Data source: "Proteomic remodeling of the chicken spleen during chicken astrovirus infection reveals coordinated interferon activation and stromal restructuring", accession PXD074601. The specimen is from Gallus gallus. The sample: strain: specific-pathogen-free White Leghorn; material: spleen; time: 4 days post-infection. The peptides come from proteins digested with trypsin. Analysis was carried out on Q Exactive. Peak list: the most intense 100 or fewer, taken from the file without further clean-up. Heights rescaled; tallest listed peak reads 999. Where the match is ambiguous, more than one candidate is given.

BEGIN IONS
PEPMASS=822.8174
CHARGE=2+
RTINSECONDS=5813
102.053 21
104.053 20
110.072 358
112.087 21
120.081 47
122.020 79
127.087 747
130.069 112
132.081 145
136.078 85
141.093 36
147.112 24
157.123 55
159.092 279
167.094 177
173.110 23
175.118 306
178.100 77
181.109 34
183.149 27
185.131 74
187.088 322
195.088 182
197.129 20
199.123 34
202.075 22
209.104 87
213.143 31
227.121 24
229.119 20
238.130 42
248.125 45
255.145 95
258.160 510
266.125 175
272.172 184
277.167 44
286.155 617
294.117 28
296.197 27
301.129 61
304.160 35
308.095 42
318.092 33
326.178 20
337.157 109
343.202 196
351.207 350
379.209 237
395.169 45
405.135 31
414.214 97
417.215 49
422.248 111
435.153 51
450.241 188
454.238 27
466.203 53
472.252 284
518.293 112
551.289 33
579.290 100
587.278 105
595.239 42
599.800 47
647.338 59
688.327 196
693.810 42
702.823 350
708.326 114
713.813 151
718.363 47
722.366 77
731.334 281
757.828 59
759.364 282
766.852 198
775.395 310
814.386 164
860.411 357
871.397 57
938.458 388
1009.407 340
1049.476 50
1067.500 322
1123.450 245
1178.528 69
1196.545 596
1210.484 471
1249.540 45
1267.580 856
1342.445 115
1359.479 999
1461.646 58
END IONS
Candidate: VWC[Methylthio]SNC[Methylthio]TATDEAPR - 99%
Formula: C65H101N19O23S4
Theoretical neutral mass: 1643.6201 Da
From protein: Four and a half LIM domains protein 1 (FHL1, A0A8V0YQA1)
Protein's organism: Gallus gallus
Precursor neutral mass: 1643.620 Da
Annotated peaks:
imm. R-NH3	112.087
imm. W	159.092
y1	175.118
y2-NH3	255.145
a2	258.160
y2	272.172
b2	286.155
y3-NH3	326.178
b3	435.153
y4-H2O	454.238
y4	472.252
y5	587.278
y6	688.327
y7	759.364
y8	860.411
y9	1009.407
y10	1123.450
y11	1210.484
y12-NH3	1342.445
y12	1359.479
Probable second peptide in the scan: IAGHAEEYGAETLER/2 at m/z 823.39, with y2 304.160, b4 379.209, y4 518.293, b6 579.290, y5 647.338, y7 775.395, b8 871.397, y8 938.458, y9 1067.500, y10 1196.545, y11 1267.580